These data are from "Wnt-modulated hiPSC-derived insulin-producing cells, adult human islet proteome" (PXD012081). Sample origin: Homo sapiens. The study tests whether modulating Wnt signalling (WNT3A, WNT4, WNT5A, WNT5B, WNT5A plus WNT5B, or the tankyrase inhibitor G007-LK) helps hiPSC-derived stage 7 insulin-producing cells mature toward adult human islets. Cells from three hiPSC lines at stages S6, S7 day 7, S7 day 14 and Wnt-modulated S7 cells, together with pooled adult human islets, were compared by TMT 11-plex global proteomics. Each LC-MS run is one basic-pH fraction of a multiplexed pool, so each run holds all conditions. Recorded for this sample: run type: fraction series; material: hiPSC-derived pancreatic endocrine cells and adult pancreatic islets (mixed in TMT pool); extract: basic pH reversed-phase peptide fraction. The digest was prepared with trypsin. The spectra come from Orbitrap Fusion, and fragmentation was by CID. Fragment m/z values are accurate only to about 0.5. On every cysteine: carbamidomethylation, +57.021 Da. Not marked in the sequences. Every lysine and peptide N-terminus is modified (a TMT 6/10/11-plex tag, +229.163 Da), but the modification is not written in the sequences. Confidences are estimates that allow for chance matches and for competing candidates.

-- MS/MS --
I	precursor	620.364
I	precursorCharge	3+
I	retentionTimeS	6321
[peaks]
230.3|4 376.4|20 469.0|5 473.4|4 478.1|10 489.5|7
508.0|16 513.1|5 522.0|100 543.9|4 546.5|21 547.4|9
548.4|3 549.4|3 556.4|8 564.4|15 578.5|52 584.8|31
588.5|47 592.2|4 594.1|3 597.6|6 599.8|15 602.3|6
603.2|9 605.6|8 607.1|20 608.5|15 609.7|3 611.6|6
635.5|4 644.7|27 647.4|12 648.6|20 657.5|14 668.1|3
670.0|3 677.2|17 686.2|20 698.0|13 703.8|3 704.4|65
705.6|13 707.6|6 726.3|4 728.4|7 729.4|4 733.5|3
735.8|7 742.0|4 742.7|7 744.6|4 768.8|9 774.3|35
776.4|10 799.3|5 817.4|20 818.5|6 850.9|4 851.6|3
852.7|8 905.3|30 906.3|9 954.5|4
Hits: {"ATFQVEHLGTGLK": 0.99}
PTMs: only the fixed ones
Elemental formula: C79[13C]8H141N19[15N]2O23
Taxon: Homo sapiens
Ion assignments: 522.0 [b7²⁺] | 704.4 [y5] | 578.5 [b8²⁺] | 905.3 [b6] | 546.5 [y3] | 817.4 [y6] | 376.4 [y1] | 686.2 [b11²⁺ or y5-H2O] | 607.1 [b9²⁺] | 677.2 [b4 or b11-H2O²⁺] | 657.5 [b10²⁺] | 705.6 [y5 iso1] | 647.4 [y4] | 776.4 [b5] | 478.1 [y7²⁺] | 547.4 [y3 iso1] | 906.3 [b6 iso1] | 489.5 [y2] | 818.5 [y6 iso1] | 954.5 [y7] | 549.4 [b3]